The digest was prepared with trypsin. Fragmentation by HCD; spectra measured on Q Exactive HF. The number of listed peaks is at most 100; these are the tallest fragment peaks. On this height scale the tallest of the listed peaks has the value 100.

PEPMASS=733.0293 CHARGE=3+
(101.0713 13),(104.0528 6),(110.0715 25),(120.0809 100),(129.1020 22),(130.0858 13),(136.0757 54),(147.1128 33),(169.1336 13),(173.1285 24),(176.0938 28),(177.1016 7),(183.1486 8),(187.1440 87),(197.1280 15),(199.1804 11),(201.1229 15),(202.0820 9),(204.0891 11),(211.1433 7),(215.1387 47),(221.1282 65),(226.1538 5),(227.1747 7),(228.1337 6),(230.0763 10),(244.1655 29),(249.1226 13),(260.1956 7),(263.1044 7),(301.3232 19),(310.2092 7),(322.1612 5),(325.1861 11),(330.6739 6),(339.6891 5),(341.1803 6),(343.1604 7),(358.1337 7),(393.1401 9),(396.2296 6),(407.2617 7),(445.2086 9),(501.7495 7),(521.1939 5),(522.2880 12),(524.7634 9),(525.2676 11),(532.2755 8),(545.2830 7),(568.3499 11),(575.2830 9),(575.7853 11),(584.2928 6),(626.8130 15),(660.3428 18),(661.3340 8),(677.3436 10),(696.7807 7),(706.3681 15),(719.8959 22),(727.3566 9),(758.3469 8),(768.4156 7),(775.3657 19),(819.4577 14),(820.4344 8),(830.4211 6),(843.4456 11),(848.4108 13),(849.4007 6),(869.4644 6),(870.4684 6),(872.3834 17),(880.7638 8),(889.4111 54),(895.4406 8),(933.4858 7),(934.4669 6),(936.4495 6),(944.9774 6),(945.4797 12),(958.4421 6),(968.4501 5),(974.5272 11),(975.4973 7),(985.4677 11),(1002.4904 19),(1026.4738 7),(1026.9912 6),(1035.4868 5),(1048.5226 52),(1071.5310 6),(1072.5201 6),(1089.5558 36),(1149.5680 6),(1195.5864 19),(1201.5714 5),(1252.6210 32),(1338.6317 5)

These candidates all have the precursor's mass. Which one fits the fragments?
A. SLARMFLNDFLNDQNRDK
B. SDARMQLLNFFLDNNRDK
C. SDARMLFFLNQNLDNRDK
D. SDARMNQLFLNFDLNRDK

Final answer: A, SLARMFLNDFLNDQNRDK. How many b and y ions does each candidate match? 18 for A, 2 for B, 6 for C and 2 for D.

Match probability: 99%
Identified fragments: Imm-Q = 101.07, Imm-M = 104.05, Imm-F = 120.08, y(1)-18 = 129.10, y(1)-17 = 130.09, y(1) = 147.11, a(2) = 173.13, b(2) = 201.12, a(3) = 244.17, y(5)-17^2+ = 322.16, y(5)^2+ = 330.67, int LND = 343.16, int NDQ = 358.13, y(7)^2+ = 445.21, y(8)^2+ = 501.75, b(9)^2+ = 524.76, b(9)^2+ 13C = 525.27, y(4) = 532.28, y(9)^2+ = 575.28, y(9)^2+ 13C = 575.79, y(5) = 660.34, b(6) = 706.37, precursor-17^3+ = 727.36, y(6)-17 = 758.35, y(6) = 775.37, b(7) = 819.46, y(7)-17 = 872.38, y(7) = 889.41, b(8) = 933.49, y(8)-17 = 985.47, y(8) = 1002.49, b(9) = 1048.52, y(9) = 1149.57, b(10) = 1195.59